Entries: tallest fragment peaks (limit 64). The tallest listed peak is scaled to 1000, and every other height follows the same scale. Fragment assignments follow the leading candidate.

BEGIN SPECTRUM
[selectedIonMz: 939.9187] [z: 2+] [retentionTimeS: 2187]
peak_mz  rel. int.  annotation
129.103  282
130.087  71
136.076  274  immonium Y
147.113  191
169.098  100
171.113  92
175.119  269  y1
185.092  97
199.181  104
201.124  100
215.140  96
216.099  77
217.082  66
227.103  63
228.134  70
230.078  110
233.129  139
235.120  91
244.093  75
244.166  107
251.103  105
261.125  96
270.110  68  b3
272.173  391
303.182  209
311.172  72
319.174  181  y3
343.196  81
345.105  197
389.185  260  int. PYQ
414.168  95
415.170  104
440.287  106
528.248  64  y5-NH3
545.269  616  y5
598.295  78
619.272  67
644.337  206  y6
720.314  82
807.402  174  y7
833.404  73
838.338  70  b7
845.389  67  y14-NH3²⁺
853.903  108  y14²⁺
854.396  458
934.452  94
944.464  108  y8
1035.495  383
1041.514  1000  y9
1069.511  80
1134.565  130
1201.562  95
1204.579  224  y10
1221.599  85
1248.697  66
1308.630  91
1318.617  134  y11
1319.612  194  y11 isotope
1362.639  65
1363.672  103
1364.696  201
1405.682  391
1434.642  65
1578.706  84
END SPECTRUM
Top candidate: GDPYQNYPHYVPEGSR [90%]
Molecular formula: C84H115N23O27
Theoretical neutral mass: 1877.8333 Da
Explained intensity: 40%
Bonds covered: 11 of 15
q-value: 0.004
Neutral mass: 1877.823 Da

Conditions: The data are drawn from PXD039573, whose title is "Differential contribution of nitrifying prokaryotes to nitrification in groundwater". Experimental condition: material: groundwater filter biomass (0.2 µm); setting: karstic carbonate rock aquifer groundwater; extract: phenol-chloroform protein extract, in-gel tryptic digest. The digesting enzyme was trypsin. The mass spectrometer used was Q Exactive HF, with HCD as the fragmentation method.